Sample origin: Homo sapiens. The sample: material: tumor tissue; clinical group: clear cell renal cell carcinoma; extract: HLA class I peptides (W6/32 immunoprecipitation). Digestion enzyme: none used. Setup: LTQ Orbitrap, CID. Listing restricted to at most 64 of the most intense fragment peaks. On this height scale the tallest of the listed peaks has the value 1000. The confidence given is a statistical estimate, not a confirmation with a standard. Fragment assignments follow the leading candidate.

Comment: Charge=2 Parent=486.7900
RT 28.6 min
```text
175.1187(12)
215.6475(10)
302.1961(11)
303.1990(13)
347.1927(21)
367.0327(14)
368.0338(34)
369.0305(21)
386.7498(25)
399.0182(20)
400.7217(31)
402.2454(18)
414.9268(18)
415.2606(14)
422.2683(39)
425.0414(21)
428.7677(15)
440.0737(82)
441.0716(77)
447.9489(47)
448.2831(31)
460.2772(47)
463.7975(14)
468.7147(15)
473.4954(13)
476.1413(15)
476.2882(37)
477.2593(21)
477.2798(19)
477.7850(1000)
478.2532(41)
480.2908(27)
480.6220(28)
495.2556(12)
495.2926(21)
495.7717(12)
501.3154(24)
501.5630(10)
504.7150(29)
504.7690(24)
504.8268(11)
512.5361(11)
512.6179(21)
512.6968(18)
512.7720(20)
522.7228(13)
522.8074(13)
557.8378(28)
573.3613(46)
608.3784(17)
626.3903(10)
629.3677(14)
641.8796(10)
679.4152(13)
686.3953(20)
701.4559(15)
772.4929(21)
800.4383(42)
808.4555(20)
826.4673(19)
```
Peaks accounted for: [(347.1927, "y3"), (460.2772, "y4"), (573.3613, "y5"), (701.4559, "y6"), (772.4929, "y7"), (386.7498, "y7^2"), (422.2683, "y8^2"), (626.3903, "b6"), (826.4673, "b8"), (495.2926, "b5-H2O"), (608.3784, "b6-H2O"), (679.4152, "b7-H2O"), (808.4555, "b8-H2O"), (477.7850, "precursor-H2O^2")]
Possible peptides:
1) EAAKILAEK | secure
Modifications: none; Elemental formula: C43H77N11O14; Mass error: +0.3 ppm; Explained intensity: 56%; Bonds covered: 7 of 8; Organism: Homo sapiens